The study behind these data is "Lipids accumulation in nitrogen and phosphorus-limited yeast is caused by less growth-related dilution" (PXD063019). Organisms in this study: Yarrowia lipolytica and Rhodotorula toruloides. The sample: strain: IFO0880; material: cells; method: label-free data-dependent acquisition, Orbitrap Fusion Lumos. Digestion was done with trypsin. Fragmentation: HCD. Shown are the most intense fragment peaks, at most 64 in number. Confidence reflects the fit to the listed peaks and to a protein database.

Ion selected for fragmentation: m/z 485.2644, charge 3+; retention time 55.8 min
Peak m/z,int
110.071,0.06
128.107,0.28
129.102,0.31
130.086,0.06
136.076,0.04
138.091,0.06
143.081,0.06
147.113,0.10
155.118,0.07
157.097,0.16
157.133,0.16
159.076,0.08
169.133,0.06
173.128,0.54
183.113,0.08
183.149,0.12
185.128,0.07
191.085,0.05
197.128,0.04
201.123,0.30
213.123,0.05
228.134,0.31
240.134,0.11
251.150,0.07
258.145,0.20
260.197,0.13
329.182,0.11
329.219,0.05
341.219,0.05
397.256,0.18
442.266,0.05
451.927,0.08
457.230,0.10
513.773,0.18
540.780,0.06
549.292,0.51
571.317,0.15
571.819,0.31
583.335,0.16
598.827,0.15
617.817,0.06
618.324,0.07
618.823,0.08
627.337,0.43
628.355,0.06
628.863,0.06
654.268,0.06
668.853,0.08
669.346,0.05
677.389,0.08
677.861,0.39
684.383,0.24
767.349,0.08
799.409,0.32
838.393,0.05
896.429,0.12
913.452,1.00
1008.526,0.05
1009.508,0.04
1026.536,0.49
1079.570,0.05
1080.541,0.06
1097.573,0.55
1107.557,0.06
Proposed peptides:
  VTGVALNDTWHLK (confidence 99%)
Mods: none | Chemical formula: C66H104N18O19 | Precursor mass error: -0.8 ppm | Bond coverage: 12 of 12 | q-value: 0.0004 | Residues the ladder does not order: none
Ions assigned: {"y7+": 913.452, "y9+": 1097.573, "a2+": 173.128, "y9++": 549.292, "y8+": 1026.536, "y11++": 627.337, "y12++": 677.861, "y6+": 799.409, "y1-H2O+": 129.102, "internal LN": 228.134, "b2+": 201.123, "y5+": 684.383, "b3+": 258.145, "y8++": 513.773, "y3+": 397.256, "internal AL-CO": 157.133, "y4+": 583.335, "internal GV": 157.097, "y10++": 598.827, "y2+": 260.197, "y7-NH3+": 896.429, "b3-H2O+": 240.134, "internal TGVA": 329.182, "y1+": 147.113, "y7++": 457.230, "internal TG": 159.076, "b2-H2O+": 183.113, "y11-NH3++": 618.823, "y12-H2O++": 668.853, "y11-H2O++": 618.324, "internal HL": 251.150, "internal AL": 185.128, "y9-NH3+": 1080.541, "y9-NH3++": 540.780, "y1-NH3+": 130.086, "immonium H": 110.071, "y12-NH3++": 669.346, "internal GVAL": 341.219, "y9-H2O+": 1079.570, "y8-H2O+": 1008.526, "y8-NH3+": 1009.508}